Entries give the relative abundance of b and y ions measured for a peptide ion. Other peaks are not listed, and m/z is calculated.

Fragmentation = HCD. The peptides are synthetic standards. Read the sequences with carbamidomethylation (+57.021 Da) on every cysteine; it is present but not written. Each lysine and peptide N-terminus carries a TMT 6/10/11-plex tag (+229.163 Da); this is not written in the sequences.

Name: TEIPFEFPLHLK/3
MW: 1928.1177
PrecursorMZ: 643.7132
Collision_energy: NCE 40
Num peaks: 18
313.713 390 y3++
331.218 60 b1
370.255 40 y4++
376.276 569 y1
418.781 70 y5++
460.260 649 b2
489.360 709 y2
492.316 30 y6++
573.345 999 b3
626.419 370 y3
670.397 60 b4
739.503 110 y4
817.466 200 b5
836.556 160 y5
946.508 350 b6
983.624 20 y6
1093.577 100 b7
1303.714 20 b9

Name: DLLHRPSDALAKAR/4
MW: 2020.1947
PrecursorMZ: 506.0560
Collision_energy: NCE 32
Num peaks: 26
175.119 300 y1
337.729 20 y4++
345.197 210 b1
354.716 60 b4++
386.566 50 y9+++
388.551 30 b8+++
394.271 10 y5++
429.790 999 y6++
432.766 320 b5++
438.600 40 y10+++
458.281 80 b2
473.603 20 b11+++
484.286 70 y11+++
487.303 60 y7++
521.981 40 y12+++
530.819 30 y8++
559.676 440 y13+++
571.365 160 b3
579.346 839 y9++
582.322 899 b8++
592.689 270 b12+++
616.368 400 b13+++
617.841 210 b9++
674.383 90 b10++
708.424 30 b4
709.901 30 b11++

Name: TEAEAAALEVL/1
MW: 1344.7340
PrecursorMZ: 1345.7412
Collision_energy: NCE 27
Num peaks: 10
331.218 30 b1
460.260 100 b2
531.298 100 b3
660.340 270 b4
731.377 350 b5
802.414 599 b6
873.452 799 b7
986.536 739 b8
1115.578 999 b9
1214.647 939 b10

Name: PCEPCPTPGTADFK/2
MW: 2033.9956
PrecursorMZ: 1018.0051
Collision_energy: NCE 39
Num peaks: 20
327.223 20 b1
376.276 410 y1
482.769 30 y7++
487.254 400 b2
523.344 999 y2
616.296 699 b3
638.371 150 y3
709.408 90 y4
713.349 90 b4
810.456 70 y5
867.477 40 y6
873.380 200 b5
964.530 440 y7
970.432 20 b6
1065.578 20 y8
1071.480 100 b7
1162.631 120 y9
1322.661 20 y10
1419.714 60 y11
1512.666 30 b12

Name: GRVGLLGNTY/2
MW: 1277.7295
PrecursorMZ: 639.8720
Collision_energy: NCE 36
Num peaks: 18
182.081 379 y1
283.129 515 y2
287.192 30 b1
356.737 151 b5++
413.279 197 b6++
441.790 242 b7++
443.293 121 b2
498.811 999 b8++
542.361 45 b3
549.335 394 b9++
567.277 30 y5
599.383 76 b4
712.467 227 b5
825.551 136 b6
882.572 318 b7
992.552 45 y9
996.615 469 b8
1097.663 45 b9

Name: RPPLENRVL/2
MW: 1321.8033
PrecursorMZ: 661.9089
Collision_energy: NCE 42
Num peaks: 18
132.102 30 y1
231.170 50 y2
347.234 10 b4++
386.271 759 b1
387.271 140 y3
411.755 90 b5++
420.751 40 y7++
468.777 60 b6++
469.277 110 y8++
501.314 360 y4
546.827 250 b7++
596.362 20 b8++
630.357 30 y5
743.441 30 y6
822.503 140 b5
840.494 110 y7
936.546 70 b6
937.547 999 y8

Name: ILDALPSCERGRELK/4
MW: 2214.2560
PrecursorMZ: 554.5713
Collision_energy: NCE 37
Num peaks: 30
329.880 161 y6+++
343.254 172 b1
372.894 32 y7+++
376.276 258 y1
387.755 21 y4++
416.266 64 y5++
426.238 32 y8+++
456.338 75 b2
487.600 430 y10+++
489.360 118 y2
494.317 54 y6++
525.294 54 y11+++
533.294 97 b12+++
548.973 719 y12+++
558.838 21 y7++
571.365 945 b3
576.308 75 b13+++
614.003 32 b14+++
618.402 64 y3
625.010 183 y14+++
638.853 54 y8++
642.402 999 b4
682.369 118 y9++
692.876 21 b10++
730.896 730 y10++
755.486 279 b5
787.438 32 y11++
822.956 64 y12++
880.470 54 y13++
937.012 86 y14++

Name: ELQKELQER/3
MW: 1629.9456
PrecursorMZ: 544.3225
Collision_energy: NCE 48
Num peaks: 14
175.119 999 y1
304.162 100 y2
359.213 500 b1
432.220 70 y3
472.297 210 b2
479.310 230 b4++
516.306 20 y6++
543.832 320 b5++
545.304 180 y4
580.335 20 y7++
600.355 200 b3
636.877 40 y8++
674.347 50 y5
728.924 30 b8++